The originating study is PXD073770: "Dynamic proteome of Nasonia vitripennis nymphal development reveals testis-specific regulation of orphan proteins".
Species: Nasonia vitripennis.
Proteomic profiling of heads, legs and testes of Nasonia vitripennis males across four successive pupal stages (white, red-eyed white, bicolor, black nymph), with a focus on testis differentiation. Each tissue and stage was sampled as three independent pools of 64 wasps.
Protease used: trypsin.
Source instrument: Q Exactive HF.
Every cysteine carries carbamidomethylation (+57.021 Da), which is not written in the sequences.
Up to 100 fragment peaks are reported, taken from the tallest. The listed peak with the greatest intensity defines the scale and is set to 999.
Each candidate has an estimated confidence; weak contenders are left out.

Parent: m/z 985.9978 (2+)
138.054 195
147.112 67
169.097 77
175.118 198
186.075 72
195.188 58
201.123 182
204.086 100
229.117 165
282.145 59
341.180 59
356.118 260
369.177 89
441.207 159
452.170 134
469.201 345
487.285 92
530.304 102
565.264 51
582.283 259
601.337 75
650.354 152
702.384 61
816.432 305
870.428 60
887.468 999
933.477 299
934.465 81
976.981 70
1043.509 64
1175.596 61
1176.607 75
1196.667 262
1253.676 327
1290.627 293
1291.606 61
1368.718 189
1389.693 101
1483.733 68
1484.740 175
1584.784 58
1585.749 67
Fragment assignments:
175.118,y1 +R
530.304,y4 +QNL
601.337,y5 +A
702.384,y6 +T
816.432,y7 +N
887.468,y8 +A
1196.667,y11 +PLV
1253.676,y12 +G
1368.718,y13 +D
1483.733,y14 +D
1584.784,y15 +T
229.117,b2 +EV
870.428,y8-17
282.145,b3-18
369.177,b4-18
201.123,a2
976.981,precursor-18^2+
Putative peptide: EVASTDDGPLVANTAQNLR
Confidence: 0.90
Modified residues: none
Intensity explained: 49%
Backbone bonds with an ion: 12 of 18
Source protein: S1 motif domain-containing protein (A0A7M7G0Z2)
Species: Nasonia vitripennis
Residues the ladder does not order: E1-V2, A3-S4, P9-V11, Q16-L18